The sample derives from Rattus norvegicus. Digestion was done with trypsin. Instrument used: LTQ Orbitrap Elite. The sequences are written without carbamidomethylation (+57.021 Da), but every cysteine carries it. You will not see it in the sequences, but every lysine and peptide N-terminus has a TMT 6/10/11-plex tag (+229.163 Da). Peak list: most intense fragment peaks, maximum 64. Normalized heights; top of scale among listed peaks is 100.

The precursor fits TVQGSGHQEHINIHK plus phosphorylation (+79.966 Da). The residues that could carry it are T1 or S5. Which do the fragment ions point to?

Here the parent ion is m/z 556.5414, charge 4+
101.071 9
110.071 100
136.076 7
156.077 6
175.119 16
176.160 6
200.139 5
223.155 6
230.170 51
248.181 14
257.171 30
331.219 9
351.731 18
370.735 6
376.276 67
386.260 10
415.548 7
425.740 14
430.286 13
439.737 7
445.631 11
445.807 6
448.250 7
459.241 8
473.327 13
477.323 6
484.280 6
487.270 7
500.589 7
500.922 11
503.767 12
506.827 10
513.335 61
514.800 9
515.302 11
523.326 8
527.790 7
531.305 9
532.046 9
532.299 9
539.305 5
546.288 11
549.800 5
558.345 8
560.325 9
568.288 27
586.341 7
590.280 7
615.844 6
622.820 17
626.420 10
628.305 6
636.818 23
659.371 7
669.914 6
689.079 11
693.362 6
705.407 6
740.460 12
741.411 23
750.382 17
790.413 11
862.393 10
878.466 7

Site assignment: S5 (TVQGS[Phospho]GHQEHINIHK). The site that agrees with b1 at 331.219, b2 at 430.286 and b3 at 558.345 is S5 and not T1.

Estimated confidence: near certain, 99%
Fragment annotation: immonium Q 101.071 | immonium H 110.071 | intact tag 230.170 | y2²⁺ 257.171 | b1 331.219 | y4²⁺ 370.735 | y1 376.276 | b2 430.286 | b7-H3PO4²⁺ 439.737 | b8-H3PO4²⁺ 503.767 | y2 513.335 | p-H3PO4⁴⁺ 532.046 | p-H3PO4⁴⁺+i 532.299 | b3 558.345 | y7²⁺ 560.325 | b9-H3PO4²⁺ 568.288 | y8-NH3²⁺ 615.844 | y3 626.420 | b10-H3PO4²⁺ 636.818 | b11-H3PO4²⁺ 693.362 | y4 740.460 | b6-H3PO4 741.411 | b12-H3PO4²⁺ 750.382 | b7-H3PO4 878.466